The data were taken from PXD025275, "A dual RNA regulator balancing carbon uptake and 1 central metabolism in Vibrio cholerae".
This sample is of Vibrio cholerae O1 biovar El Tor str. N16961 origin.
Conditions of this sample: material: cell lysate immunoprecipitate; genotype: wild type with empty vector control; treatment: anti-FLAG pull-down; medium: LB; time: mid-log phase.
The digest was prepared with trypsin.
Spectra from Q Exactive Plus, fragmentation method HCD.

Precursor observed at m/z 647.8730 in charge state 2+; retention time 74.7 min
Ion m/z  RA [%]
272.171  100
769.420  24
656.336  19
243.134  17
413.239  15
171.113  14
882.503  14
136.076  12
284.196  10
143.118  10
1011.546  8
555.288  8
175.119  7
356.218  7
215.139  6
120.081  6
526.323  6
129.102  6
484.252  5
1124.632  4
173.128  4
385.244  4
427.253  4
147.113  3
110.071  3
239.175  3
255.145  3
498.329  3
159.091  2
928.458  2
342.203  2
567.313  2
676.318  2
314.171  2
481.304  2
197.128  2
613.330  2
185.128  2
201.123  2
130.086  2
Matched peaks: 143.118 -> a2, 171.113 -> b2, 175.119 -> y1, 197.128 -> LT-18 internal, 215.139 -> LT internal, 243.134 -> LE internal, 255.145 -> y2-17, 272.171 -> y2, 284.196 -> b3, 342.203 -> VLE internal, 356.218 -> LEI internal, 385.244 -> a4, 413.239 -> b4, 484.252 -> y4, 498.329 -> a5, 526.323 -> b5, 555.288 -> y5, 656.336 -> y6, 769.420 -> y7, 882.503 -> y8, 1011.546 -> y9, 1124.632 -> y10
Candidate sequences:
#1 AVLEILTAPDPR, 0.99
Molecular formula: C58H99N15O18 | Theoretical neutral mass: 1293.7293 Da | Mass error: +1.7 ppm | Share of listed intensity explained: 82% | Bonds covered: 9 of 11 | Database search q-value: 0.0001 | Source protein: Peptide deformylase 2 (def2, Q9KN16) | Protein positions: 2-13 | Organism: Vibrio cholerae | Order not shown by the fragments: A1-V2, P9-D10